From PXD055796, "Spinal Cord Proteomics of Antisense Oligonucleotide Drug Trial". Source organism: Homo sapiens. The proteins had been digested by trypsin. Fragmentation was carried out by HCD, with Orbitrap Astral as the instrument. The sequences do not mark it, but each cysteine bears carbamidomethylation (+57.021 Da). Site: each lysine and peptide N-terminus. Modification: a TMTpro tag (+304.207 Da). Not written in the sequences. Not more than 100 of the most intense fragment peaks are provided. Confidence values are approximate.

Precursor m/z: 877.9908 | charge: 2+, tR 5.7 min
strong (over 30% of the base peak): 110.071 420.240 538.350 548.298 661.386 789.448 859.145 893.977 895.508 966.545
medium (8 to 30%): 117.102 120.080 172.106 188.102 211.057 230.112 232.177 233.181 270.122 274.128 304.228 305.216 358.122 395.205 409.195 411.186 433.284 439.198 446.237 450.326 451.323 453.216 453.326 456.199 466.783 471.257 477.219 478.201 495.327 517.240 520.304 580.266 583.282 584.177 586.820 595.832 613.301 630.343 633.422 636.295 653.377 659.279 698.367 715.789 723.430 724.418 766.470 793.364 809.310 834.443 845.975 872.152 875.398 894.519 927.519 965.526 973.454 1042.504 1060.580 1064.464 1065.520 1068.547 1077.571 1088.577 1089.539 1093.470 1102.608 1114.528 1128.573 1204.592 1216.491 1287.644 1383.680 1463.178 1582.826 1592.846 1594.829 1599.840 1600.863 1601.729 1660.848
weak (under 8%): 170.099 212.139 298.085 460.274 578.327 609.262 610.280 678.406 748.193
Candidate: DQIQAELDSK
Posterior probability: 0.99
Alternative assignments: nothing close
Elemental formula: C63[13C]14H129N15[15N]4O26 | Theoretical neutral mass: 1753.9707 Da | Precursor error: -2.1 ppm | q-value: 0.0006 | Protein match: Sorting nexin-7 (SNX7, Q9UNH6) | Observed mass: 1753.967 Da | Residues whose order the peaks leave open: none
Peak identities:
538.35 y2+
420.24 b1+
895.51 y5+
966.55 y6+
661.39 b3+
548.30 b2+
789.45 b4+
653.38 y3+
305.22 intact tag
451.32 y1+
520.30 a2+
766.47 y4+
1102.61 b7+
1287.64 b9-NH3+
595.83 y8-NH3++
1077.57 y7-NH3+